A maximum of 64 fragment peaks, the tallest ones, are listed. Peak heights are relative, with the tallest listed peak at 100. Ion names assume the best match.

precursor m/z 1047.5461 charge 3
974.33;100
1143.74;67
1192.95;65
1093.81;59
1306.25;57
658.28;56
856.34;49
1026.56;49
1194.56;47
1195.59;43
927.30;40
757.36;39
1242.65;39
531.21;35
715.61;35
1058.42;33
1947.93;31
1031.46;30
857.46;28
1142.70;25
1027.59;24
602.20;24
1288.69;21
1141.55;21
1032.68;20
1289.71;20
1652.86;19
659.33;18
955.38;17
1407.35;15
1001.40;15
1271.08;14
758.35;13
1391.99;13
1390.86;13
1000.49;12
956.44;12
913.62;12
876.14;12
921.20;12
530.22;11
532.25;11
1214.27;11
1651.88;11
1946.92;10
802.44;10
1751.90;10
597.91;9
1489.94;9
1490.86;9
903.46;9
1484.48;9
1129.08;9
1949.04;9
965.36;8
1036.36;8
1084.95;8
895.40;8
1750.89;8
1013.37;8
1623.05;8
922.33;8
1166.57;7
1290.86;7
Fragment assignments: {"530.22": "y6", "531.21": "b3", "532.25": "b3 isotope", "597.91": "b9++", "602.20": "b4", "658.28": "y8", "659.33": "y8 isotope", "757.36": "y9", "758.35": "y9 isotope", "802.44": "b6", "856.34": "y10", "857.46": "y10 isotope", "876.14": "y18++", "903.46": "b7", "927.30": "b15++", "955.38": "y11", "956.44": "y11 isotope", "974.33": "y20++", "1000.49": "b16++", "1013.37": "b8-H2O", "1026.56": "y12", "1027.59": "y12 isotope", "1031.46": "b8", "1058.42": "b17++", "1084.95": "b18-NH3++ or b18-H2O++", "1093.81": "b18++", "1141.55": "y13", "1166.57": "a9", "1192.95": "b20++", "1194.56": "b9", "1195.59": "b9 isotope", "1271.08": "b22++", "1288.69": "y14", "1289.71": "y14 isotope", "1306.25": "b23++", "1651.88": "y17", "1750.89": "y18", "1751.90": "y18 isotope", "1946.92": "y20"}
Proposed sequence: [+229.1629]-VSDAISTQYPVVD[-18.0106]HEFDAVVVGAGGAGLR (55%); else [+229.1629]-VSDAISTQYPVVDHE[-18.0106]FDAVVVGAGGAGLR (30%)
The doubt is over which residue is modified.
Protein's organism: Mus musculus | Precursor neutral mass: 3139.616 Da

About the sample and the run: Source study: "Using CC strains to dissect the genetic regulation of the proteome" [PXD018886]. Species sampled: Mus musculus. Sample details: material: liver; strain: Collaborative Cross inbred strains (mixed); mixed: 10 Collaborative Cross mice of both sexes plus pooled reference channel. Proteolysis was carried out with trypsin. Setup: Orbitrap Fusion Lumos, CID. Fragments were measured at unit resolution, so match them within 0.5 m/z.